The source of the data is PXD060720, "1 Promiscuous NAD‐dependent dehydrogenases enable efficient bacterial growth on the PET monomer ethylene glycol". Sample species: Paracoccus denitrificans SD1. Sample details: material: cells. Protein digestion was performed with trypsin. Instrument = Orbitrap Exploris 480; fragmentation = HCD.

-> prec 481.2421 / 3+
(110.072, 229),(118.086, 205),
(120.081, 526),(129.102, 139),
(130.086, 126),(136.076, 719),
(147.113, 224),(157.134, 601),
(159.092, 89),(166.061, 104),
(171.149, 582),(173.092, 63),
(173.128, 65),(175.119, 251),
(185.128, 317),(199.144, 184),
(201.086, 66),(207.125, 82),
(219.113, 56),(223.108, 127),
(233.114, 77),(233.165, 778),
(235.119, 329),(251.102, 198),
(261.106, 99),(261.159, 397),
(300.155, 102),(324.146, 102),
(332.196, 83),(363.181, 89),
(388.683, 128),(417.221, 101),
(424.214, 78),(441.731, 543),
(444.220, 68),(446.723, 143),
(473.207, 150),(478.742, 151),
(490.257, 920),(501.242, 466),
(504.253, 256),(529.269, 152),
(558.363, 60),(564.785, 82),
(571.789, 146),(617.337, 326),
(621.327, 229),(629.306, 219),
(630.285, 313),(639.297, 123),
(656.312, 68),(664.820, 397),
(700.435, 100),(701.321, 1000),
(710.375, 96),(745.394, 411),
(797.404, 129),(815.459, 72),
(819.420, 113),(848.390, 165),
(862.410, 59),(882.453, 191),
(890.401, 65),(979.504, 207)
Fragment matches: {"y1": 175.119, "y4": 417.221, "y5": 504.253, "y6": 617.337, "y7": 745.394, "y8": 882.453, "y8(2+)": 441.731, "y9": 979.504, "y9(2+)": 490.257, "y10(2+)": 571.789, "y11(2+)": 629.306, "y12(2+)": 664.820, "b2": 185.128, "b3": 300.155, "y12-NH3(2+)": 656.312, "a2": 157.134, "internal-PH-CO": 207.125, "internal-PH": 235.119, "imm(H)": 110.072, "imm(Y)": 136.076}
Candidates, best first:
1) LADYPHQLSGGQR (confidence 99%)
Modified residues: none | Formula: C62H96N20O20 | Calculated monoisotopic mass: 1440.7110 Da | Precursor error: -4.5 ppm | Matched intensity: 44% | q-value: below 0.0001 | Order not shown by the fragments: G10-Q12